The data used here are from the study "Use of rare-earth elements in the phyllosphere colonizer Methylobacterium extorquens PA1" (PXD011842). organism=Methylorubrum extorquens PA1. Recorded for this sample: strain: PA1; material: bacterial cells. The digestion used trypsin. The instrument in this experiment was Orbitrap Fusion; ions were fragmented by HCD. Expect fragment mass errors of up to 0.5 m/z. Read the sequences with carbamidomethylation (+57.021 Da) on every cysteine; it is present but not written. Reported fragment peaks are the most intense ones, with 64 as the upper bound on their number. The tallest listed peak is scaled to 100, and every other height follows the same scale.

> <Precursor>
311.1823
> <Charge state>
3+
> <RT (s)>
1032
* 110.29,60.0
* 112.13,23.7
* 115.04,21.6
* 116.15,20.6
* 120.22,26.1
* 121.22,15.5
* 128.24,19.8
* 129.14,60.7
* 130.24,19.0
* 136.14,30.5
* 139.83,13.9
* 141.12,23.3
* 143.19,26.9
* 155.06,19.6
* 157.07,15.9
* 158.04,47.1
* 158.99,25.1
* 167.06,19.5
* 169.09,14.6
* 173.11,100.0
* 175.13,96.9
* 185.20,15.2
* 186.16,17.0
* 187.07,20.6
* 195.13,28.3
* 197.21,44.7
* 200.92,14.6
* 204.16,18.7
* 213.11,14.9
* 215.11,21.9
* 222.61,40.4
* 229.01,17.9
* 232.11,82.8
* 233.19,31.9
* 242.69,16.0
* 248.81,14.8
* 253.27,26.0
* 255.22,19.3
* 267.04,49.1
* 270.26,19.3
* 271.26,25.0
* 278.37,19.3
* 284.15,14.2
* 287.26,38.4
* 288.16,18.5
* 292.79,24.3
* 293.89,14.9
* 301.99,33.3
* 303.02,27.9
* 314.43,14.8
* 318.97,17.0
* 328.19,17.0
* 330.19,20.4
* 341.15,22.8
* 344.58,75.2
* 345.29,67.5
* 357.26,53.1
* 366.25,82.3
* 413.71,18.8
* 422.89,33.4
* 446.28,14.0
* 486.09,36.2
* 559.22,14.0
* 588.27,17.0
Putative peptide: SLRETLGR (near certain, 99%)
Calculated monoisotopic mass: 930.5247 Da
Mass error: +0.4 ppm
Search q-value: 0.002
Observed mass: 930.525 Da
Residues whose order the peaks leave open: none
Peak assignments: {"157.07": "y1-18", "173.11": "a2", "175.13": "y1", "232.11": "y2", "328.19": "y3-17", "345.29": "y3", "357.26": "b3", "366.25": "y6^2", "422.89": "y7^2", "446.28": "y4"}